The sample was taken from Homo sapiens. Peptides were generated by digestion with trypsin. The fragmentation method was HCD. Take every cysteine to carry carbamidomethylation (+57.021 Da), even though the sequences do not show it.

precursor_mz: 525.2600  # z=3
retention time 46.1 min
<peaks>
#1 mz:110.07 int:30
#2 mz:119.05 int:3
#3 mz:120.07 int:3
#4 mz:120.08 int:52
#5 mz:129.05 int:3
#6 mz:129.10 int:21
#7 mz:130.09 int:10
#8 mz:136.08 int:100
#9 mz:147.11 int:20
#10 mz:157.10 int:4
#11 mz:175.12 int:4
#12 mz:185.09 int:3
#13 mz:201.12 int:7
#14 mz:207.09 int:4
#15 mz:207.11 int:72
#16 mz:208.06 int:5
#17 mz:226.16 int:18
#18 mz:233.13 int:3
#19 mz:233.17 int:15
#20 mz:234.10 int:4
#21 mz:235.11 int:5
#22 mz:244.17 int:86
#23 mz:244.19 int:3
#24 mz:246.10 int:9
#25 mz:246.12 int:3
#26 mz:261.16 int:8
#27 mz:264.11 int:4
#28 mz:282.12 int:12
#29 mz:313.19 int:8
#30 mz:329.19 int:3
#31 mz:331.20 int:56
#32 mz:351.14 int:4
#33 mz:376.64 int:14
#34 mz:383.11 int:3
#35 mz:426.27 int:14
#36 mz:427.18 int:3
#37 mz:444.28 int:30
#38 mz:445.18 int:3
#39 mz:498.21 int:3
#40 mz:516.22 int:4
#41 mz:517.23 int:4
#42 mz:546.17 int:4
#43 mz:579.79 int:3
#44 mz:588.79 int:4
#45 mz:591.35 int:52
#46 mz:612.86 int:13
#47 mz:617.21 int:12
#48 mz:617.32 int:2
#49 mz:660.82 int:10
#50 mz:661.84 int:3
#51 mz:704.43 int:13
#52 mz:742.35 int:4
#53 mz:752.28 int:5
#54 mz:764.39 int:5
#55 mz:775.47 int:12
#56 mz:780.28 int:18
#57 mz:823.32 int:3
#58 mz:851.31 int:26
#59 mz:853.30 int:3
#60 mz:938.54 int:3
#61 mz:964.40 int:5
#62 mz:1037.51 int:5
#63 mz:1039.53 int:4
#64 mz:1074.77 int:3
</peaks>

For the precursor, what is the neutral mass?
1572.758 Da, calculated as (m/z − 1.00728) × 3.

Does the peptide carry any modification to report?
None to report.

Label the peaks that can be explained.
y1+ +K 147.11, y2+ +P 244.17, y3+ +S 331.20, y4+ +L 444.28, y5+ +F 591.35, y6+ +L 704.43, y7+ +A 775.47, y8+ +Y 938.54, b2+ +AY 235.11, y1-H2O+ 129.10, y1-NH3+ 130.09, y2-H2O+ 226.16, y3-H2O+ 313.19, y3-H2O++ 157.10, y4-H2O+ 426.27, a2+ 207.11, internal SP 185.09, internal LS 201.12, internal LF-CO 233.17, internal LF 261.16, immonium F 120.08, immonium Y 136.08

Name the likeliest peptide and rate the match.
1. AYGSPCYALFLSPK (0.99)

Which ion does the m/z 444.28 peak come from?
m/z 444.28 is assigned as y4+, that is, the last 4 residues (LSPK), charge 1+.

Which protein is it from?
Regenerating islet-derived protein 3-gamma (REG3G, Q6UW15), residues 46 to 59.

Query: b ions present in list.
b2.

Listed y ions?
y1, y2, y3, y4, y5, y6, y7 and y8.